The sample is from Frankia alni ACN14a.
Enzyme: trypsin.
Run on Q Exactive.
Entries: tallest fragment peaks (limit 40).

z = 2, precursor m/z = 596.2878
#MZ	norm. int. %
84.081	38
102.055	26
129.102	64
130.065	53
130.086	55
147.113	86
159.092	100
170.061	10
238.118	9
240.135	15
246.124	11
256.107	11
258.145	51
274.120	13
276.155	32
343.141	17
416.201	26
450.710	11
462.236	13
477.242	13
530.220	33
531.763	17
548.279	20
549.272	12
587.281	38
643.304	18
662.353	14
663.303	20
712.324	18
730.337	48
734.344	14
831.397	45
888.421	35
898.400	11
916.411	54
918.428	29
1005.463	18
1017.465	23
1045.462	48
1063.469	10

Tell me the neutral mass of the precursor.
1190.561 Da, the result of (m/z minus 1.00728) times 2.

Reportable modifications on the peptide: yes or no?
Modifications to report: none.

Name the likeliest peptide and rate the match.
EREDLSWEK
Certainty: almost certain, 99%

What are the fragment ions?
mz,ion
159.092,imm W
147.113,y1
129.102,y1-18
130.086,y1-17
916.411,b7
258.145,y2-18
730.337,b6
1045.462,b8
84.081,imm K-17
587.281,prec-18(2+)
888.421,y7-18
530.220,b4
276.155,y2
102.055,a1
1017.465,a8
643.304,b5
712.324,b6-18
531.763,y8(2+)
662.353,y5
274.120,SW internal
462.236,y3
549.272,y4
256.107,SW-18 internal
246.124,SW-28 internal
898.400,b7-18

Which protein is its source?
Polyphosphate glucokinase (Polyphosphate-glucose phosphotransferase) (ppgK, Q0RE01), residues 190 to 198.

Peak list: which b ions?
b4, b5, b6, b7 and b8.

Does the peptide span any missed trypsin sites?
The number of missed sites is 1: after R2.

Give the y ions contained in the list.
y1, y2, y3, y4, y5 and y8.